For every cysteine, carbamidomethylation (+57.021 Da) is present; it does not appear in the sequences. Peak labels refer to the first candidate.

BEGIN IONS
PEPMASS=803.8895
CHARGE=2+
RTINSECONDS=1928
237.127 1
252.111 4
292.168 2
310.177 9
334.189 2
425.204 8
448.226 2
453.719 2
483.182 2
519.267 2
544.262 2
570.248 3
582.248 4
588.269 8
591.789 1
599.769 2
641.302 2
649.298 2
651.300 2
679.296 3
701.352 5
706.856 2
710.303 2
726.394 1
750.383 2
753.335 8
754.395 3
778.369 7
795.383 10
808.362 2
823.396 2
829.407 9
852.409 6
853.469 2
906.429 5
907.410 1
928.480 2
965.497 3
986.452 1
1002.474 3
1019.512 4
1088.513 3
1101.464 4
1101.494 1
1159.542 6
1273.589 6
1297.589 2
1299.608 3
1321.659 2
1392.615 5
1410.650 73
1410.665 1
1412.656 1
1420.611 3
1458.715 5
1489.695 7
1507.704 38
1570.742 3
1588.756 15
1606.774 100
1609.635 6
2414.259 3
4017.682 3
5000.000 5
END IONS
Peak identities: 310.177 -> y2+ +YK | 425.204 -> y3+ +D | 588.269 -> y4+ +Y | 701.352 -> y5+ +I | 829.407 -> y6+ +Q | 928.480 -> y7+ +V | 1088.513 -> y8+ +C | 1159.542 -> y9+ +A | 1273.589 -> y10+ +N | 1410.650 -> y11+ +H | 1507.704 -> y12+ +P | 334.189 -> b3+ +VPH | 448.226 -> b4+ +N | 519.267 -> b5+ +A | 679.296 -> b6+ +C | 778.369 -> b7+ +V | 906.429 -> b8+ +Q | 453.719 -> b8++ | 1019.512 -> b9+ +I | 591.789 -> b10++ +Y | 1297.589 -> b11+ +D | 649.298 -> b11++ | 292.168 -> y2-H2O+ | 570.248 -> y4-H2O+ | 1489.695 -> y12-H2O+ | 1002.474 -> b9-NH3+ | 795.383 -> parent-NH3++ | 1606.774 -> parent+ | 252.111 -> HN internal
Suggested sequence: VPHNACVQIYDYK (confidence 99%)
Elemental formula: C72H107N19O21S | Monoisotopic mass: 1605.7610 Da | Error: +2.2 ppm | Share of listed intensity explained: 75% | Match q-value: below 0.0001 | Precursor neutral mass: 1605.764 Da
Probably mixed in: FHDQLIVTSSSDTR/2 at m/z 803.40, with 641.302 -> b5+ | 753.335 -> y7+ | 754.395 -> b6+ | 852.409 -> y8+ | 965.497 -> y9+ | 1321.659 -> y12+ | 1458.715 -> y13+

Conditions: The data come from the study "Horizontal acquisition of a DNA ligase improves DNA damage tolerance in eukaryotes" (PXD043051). Organism of origin: Adineta vaga. Sample details: material: whole animal soluble protein extract. Enzymatic digestion was performed using trypsin. Data were collected on timsTOF Pro.